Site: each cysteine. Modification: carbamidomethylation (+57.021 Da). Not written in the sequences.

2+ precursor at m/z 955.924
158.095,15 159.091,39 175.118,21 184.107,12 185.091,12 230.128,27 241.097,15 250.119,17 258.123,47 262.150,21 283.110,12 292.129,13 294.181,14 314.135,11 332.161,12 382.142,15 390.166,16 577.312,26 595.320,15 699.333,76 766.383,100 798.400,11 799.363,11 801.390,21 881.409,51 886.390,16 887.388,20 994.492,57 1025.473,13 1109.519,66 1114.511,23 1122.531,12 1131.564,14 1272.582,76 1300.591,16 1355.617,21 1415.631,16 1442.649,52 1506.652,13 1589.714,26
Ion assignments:
y1 +R: 175.12
y2 +S: 262.15
y5 +GYI: 595.32
y7 +GN: 766.38
y8 +D: 881.41
y9 +L: 994.49
y10 +D: 1109.52
y11 +Y: 1272.58
y13 +SM(ox): 1506.65
b2 +WA: 258.12
y5-H2O: 577.31
y12-CH4SO: 1355.62
y13-CH4SO: 1442.65
y14-CH4SO: 1589.71
a2: 230.13
internal-FSM(ox): 382.14
Imm-W: 159.09
Candidate: WAFSM(ox)YDLDGNGYISR [confident]
Molecular formula: C86H119N21O27S; Theoretical neutral mass: 1909.8305 Da; Matched intensity: 63%; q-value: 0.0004; Residues the ladder does not order: W1-A2, S4-M5, G10-N11, G12-I14

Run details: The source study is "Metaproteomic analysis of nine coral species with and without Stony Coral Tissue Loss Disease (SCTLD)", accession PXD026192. Sample conditions: organism: Meandrina meandrites; material: coral nubbin (tissue with skeleton). Digested with trypsin. The instrument used was Orbitrap Fusion Lumos.